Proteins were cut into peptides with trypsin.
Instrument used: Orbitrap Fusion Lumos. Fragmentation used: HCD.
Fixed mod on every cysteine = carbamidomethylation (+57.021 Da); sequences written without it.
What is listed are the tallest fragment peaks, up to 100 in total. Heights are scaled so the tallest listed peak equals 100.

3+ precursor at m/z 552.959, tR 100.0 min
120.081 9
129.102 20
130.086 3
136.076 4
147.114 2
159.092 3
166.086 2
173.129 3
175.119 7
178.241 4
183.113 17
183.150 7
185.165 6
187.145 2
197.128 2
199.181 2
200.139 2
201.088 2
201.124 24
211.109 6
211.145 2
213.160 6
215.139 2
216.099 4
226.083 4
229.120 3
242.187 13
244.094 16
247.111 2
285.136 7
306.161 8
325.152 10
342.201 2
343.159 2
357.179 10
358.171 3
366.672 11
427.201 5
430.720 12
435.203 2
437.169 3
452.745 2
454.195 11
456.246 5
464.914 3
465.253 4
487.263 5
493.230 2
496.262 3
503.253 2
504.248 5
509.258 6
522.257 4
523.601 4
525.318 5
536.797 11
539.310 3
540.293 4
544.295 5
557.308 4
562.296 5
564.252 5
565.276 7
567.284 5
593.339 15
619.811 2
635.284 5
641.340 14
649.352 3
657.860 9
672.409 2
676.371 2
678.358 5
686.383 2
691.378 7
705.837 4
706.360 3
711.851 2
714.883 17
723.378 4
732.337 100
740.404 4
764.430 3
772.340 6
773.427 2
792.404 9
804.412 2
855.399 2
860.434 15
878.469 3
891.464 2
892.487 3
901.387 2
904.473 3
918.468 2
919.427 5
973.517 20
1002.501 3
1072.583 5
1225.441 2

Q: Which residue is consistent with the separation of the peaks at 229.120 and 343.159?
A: It works out to 114.039, which fits asparagine (N) (residue mass 114.043).

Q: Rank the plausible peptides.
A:
1. EVNELVLKPAEEMR (0.99)

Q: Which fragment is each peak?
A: 175.119 (y1); 185.165 (internal LV-CO); 201.088 (internal AE); 201.124 (a2); 211.109 (b2-H2O); 213.160 (internal LV); 216.099 (internal NE-CO); 226.083 (internal NE-H2O); 229.120 (b2); 242.187 (internal LK); 244.094 (internal NE); 306.161 (y2); 325.152 (b3-H2O); 342.201 (internal ELV); 343.159 (b3); 357.179 (internal NEL); 366.672 (y6++); 430.720 (y7++); 435.203 (y3); 454.195 (b4-H2O); 456.246 (internal VNEL); 487.263 (y8++); 536.797 (y9++); 564.252 (y4); 567.284 (b5-H2O); 593.339 (y10++); 635.284 (y5); 649.352 (y11-NH3++); 657.860 (y11++); 714.883 (y12++); 732.337 (y6); 860.434 (y7); 973.517 (y8); 1072.583 (y9)

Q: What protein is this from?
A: Ubiquitin carboxyl-terminal hydrolase 14 (usp-14, Q17361), residues 122 to 135.

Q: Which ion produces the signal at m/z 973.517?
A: That peak, m/z 973.517, is y8: the last 8 residues (LKPAEEMR), charge 1+.